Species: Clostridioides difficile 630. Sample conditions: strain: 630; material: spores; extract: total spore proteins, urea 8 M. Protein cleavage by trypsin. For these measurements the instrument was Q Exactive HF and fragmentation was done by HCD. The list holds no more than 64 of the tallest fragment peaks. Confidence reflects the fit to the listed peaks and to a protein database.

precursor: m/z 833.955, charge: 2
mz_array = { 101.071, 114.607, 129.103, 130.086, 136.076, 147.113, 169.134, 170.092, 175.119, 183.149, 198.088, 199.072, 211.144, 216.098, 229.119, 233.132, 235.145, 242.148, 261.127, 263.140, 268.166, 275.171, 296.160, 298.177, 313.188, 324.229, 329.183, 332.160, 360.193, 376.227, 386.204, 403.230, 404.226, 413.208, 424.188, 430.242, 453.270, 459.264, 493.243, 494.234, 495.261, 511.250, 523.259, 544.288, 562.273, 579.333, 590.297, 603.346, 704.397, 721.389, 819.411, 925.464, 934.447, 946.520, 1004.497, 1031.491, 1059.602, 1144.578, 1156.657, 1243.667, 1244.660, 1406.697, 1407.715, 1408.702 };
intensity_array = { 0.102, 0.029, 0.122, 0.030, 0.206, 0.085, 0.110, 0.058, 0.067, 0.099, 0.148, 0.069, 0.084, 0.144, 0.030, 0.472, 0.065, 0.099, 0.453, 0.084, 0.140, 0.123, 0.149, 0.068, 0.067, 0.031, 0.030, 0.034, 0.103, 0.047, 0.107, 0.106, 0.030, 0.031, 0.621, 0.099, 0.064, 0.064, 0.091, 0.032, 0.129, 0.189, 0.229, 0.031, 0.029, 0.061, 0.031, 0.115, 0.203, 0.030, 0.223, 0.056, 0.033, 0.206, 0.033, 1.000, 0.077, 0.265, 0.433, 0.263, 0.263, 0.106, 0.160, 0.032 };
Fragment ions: y1 147.113 | y3 275.171 | y4 403.230 | y6 603.346 | y7 704.397 | y9 946.520 | y10 1059.602 | y11 1156.657 | b3 296.160 | b5 511.250 | b7 721.389 | y1-H2O 129.103 | y1-NH3 130.086 | y4-NH3 386.204 | b5-H2O 493.243 | b6-H2O 590.297 | a3 268.166 | SPL internal 298.177 | AIQ internal 313.188 | PLL internal 324.229 | IQS internal 329.183 | PLLE internal 453.270 | imm Q 101.071
Best hit: (-17.03)-QAIQSPLLETSIQGAK
Confidence: 99%
Modifications: cyclisation to pyroglutamate on the N-terminus | Calculated mass: 1665.8938 Da | Share of listed intensity explained: 30% | Protein match: Cell division protein FtsZ (ftsZ, Q182X9) | Residues: 244-259 | Order taken from the database: Q1-I3, Q4-S5, L8-E9, S11-I12, G14-A15
Likely interfering peptide: M(+15.99)IYVIPDFQNPTGR, 2+, precursor 833.91. Ions: y1 175.119 | b2 261.127 | b3 424.188 | y4 430.242 | b4 523.259 | y7 819.411 | y9 1031.491 | y10 1144.578 | y12 1406.697